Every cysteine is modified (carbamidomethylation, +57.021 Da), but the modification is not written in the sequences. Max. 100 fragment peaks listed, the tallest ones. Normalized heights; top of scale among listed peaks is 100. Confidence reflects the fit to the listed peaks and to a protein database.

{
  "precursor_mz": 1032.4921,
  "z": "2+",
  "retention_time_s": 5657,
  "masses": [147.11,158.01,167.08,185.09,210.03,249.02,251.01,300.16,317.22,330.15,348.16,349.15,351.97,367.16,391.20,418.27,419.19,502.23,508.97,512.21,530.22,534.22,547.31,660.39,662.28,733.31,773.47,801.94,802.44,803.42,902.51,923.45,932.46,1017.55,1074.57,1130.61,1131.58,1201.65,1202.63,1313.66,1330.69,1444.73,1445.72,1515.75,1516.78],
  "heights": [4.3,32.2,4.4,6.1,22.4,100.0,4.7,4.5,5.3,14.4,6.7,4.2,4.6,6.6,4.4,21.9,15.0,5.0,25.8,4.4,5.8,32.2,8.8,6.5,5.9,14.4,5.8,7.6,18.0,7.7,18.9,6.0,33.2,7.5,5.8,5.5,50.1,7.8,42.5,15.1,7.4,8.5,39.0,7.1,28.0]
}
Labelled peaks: 147.11 (y1 +K); 317.22 (y3 +GI); 418.27 (y4 +T); 547.31 (y5 +E); 660.39 (y6 +L); 773.47 (y7 +L); 902.51 (y8 +E); 1017.55 (y9 +N[Deamidated]); 1074.57 (y10 +G); 1131.58 (y11 +G); 1202.63 (y12 +A); 1330.69 (y13 +Q); 1445.72 (y14 +D); 1516.78 (y15 +A); 932.46 (y18²⁺ +PSY); 1313.66 (y13-NH3); 923.45 (y18-H2O²⁺); 367.16 (b4-H2O); 530.22 (b5-H2O); 167.08 (internal-PS-H2O); 185.09 (internal-PS); 330.15 (internal-PSY-H2O); 348.16 (internal-PSY); 419.19 (internal-APSY); 534.22 (internal-PSYAD); 662.28 (internal-PSYADQ)
Suggested sequence: EAPSYADQAGGN[Deamidated]ELLETGIK, 0.99
PTMs: deamidation on N12
Molecular formula: C88H138N22O35
Monoisotopic mass: 2062.9695 Da
Bonds covered: 15 of 19
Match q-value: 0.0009
Protein match: ATP synthase subunit beta (atpD, Q9HT20)
Protein positions: 111-130
Residues the ladder does not order: E1-A2, P3-Y5, G18-I19

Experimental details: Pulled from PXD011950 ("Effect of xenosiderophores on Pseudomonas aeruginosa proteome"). The sample was obtained from Pseudomonas aeruginosa PAO1. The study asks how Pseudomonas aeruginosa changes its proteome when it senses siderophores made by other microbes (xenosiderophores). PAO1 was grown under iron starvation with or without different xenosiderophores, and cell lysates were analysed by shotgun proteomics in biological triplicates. Recorded for this sample: strain: PAO1; material: cell lysate; medium: iron-starvation medium. The enzyme used for digestion was trypsin. Mass spectrometer used: Q Exactive.